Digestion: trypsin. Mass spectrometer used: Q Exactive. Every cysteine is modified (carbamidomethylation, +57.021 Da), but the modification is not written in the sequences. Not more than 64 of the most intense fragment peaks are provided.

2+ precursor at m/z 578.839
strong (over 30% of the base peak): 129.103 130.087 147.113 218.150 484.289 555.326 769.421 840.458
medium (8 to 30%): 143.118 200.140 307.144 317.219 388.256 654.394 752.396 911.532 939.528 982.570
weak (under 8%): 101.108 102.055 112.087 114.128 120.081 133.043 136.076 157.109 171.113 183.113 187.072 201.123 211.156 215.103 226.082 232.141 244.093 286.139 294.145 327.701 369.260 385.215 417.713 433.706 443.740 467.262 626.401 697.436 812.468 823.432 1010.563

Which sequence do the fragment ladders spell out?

The neutral mass calculated from the precursor m/z 578.839 and charge 2+ is 1155.663 Da.

Here is the y series, read from the C-terminus and starting from water plus a proton (19.018):
y1 147.113: +128.095 = K
y2 218.150: +71.037 = A
y3 317.219: +99.069 = V
y4 388.256: +71.037 = A
Difference between MH+ and the last y ion: 768.41 = a gap (residues unknown)

b ions read from the N-terminal end; the starting point is a proton (1.007):
b ion 369.260: +368.253 = a gap (residues unknown)
b ion 484.289: +115.029 = D
b ion 555.326: +71.037 = A
b ion 654.394: +99.068 = V
b ion 769.421: +115.027 = D
b ion 840.458: +71.037 = A
b ion 939.528: +99.070 = V
b ion 1010.563: +71.035 = A
Subtract the last b ion from the whole peptide (MH+, less water): 128.10 = K

Together the steps give {368.253}DAVDAVAK, with each open stretch written as its mass.

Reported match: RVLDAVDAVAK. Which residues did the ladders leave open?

368.253: RVL, 368.254 by calculation
Its calculated mass is 1155.661 Da, and the precursor gives 1155.663.

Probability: 0.99
Identified fragments: 147.113: y1 | 218.150: y2 | 317.219: y3 | 388.256: y4 | 369.260: b3 | 484.289: b4 | 555.326: b5 | 654.394: b6 | 327.701: b6^2 | 769.421: b7 | 385.215: b7^2 | 840.458: b8 | 939.528: b9 | 1010.563: b10 | 129.103: y1-H2O | 130.087: y1-NH3 | 200.140: y2-H2O | 201.123: y2-NH3 | 467.262: b4-NH3 | 752.396: b7-NH3 | 823.432: b8-NH3 | 626.401: a6 | 812.468: a8 | 911.532: a9 | 982.570: a10 | 143.118: internal AV-CO | 171.113: internal AV | 187.072: internal DA | 215.103: internal VD | 286.139: internal DAV | 101.108: immonium K | 112.087: immonium R-NH3